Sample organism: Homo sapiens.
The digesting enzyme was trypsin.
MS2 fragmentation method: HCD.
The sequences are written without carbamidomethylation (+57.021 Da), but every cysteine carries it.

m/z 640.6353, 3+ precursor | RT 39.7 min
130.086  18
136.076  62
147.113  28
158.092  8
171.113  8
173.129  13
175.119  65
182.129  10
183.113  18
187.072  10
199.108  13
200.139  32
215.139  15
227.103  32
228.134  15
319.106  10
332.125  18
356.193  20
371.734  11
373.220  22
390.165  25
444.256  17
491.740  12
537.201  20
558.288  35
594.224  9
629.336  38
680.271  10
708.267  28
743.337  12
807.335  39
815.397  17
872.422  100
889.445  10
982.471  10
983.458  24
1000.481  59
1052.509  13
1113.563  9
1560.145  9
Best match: (ac)-EAYMGNVLQGGEGQAPTR
Reliability: high, 99%
Calculated monoisotopic mass: 1918.8843 Da | Matched intensity: 65% | Protein's organism: Homo sapiens | Residues the ladder does not order: E1-M4, G11-E12, G13-Q14, P16-T17
Peaks accounted for: 136.076 -> Imm-Y, 158.092 -> y1-NH3, 171.113 -> int PT-CO, 175.119 -> y1, 187.072 -> int GE, 199.108 -> int PT, 356.193 -> y3-NH3, 373.220 -> y3, 444.256 -> y4, 491.740 -> y10-H2O++, 537.201 -> b4, 594.224 -> b5, 629.336 -> y6, 680.271 -> a6, 708.267 -> b6, 807.335 -> b7, 815.397 -> y8, 872.422 -> y9, 982.471 -> y10-H2O, 983.458 -> y10-NH3, 1000.481 -> y10, 1113.563 -> y11